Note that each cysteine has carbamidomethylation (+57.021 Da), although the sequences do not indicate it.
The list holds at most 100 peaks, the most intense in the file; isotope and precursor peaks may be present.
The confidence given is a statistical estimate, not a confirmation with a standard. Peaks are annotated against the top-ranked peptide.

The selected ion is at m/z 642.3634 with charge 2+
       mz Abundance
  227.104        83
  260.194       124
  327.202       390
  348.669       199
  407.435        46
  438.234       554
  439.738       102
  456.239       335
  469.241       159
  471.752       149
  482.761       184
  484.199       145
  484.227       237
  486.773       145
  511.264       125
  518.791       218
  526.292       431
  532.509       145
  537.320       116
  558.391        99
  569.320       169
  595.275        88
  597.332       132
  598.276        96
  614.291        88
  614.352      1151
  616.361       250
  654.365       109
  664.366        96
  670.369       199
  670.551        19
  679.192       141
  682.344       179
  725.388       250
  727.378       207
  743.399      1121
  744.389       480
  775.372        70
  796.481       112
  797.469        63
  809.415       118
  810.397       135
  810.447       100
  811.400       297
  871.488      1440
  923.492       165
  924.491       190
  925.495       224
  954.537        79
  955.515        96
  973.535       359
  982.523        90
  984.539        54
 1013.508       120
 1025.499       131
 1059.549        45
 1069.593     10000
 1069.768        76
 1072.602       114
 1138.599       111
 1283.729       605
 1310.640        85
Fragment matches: [(260.194, "y2"), (614.352, "y5"), (743.399, "y6"), (871.488, "y7"), (486.773, "y8 2+"), (1069.593, "y9"), (670.369, "b6"), (569.320, "b10 2+"), (597.332, "y5-NH3"), (725.388, "y6-H2O"), (954.537, "y8-H2O"), (955.515, "y8-NH3"), (526.292, "y9-H2O 2+"), (439.738, "b8-H2O 2+"), (1283.729, "precursor"), (227.104, "internal EP"), (327.202, "internal PTK"), (682.344, "internal PTKEPE")]
Putative IDs: {"TIPTKEPEQIK": "99%"}
PTMs: none
Elemental formula: C57H98N14O19
Precursor error: -0.8 ppm
Explained intensity: 71%
Cleavages seen: 7 of 10
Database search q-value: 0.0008
Organism: Homo sapiens

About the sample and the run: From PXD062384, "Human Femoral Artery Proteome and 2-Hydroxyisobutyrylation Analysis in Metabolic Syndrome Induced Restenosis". Derived from Homo sapiens. The proteins underwent trypsin digestion. Spectra from timsTOF Pro. Note that fragments of known charge are reported as if singly charged.